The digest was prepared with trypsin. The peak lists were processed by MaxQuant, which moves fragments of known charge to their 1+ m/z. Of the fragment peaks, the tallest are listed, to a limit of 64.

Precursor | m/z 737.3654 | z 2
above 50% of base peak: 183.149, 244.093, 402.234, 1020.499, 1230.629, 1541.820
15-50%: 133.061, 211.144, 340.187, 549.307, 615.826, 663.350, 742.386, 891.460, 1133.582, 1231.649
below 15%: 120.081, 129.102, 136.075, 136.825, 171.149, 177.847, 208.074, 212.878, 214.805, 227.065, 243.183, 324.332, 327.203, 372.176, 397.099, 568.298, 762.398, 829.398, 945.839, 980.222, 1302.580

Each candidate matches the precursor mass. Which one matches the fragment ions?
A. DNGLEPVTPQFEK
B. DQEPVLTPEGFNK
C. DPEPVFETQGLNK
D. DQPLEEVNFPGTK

It is D, DQPLEEVNFPGTK.

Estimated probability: 0.99
Peaks accounted for: {"1020.499": "y9", "402.234": "y4", "183.149": "PL-28 internal", "1230.629": "y11", "244.093": "b2", "891.460": "y8", "211.144": "PL internal", "1133.582": "y10", "615.826": "y11^2", "663.350": "y6", "340.187": "PLE internal", "549.307": "y5", "568.298": "PLEEV internal", "227.065": "b2-17", "129.102": "y1-18", "120.081": "immonium F", "372.176": "LEE internal"}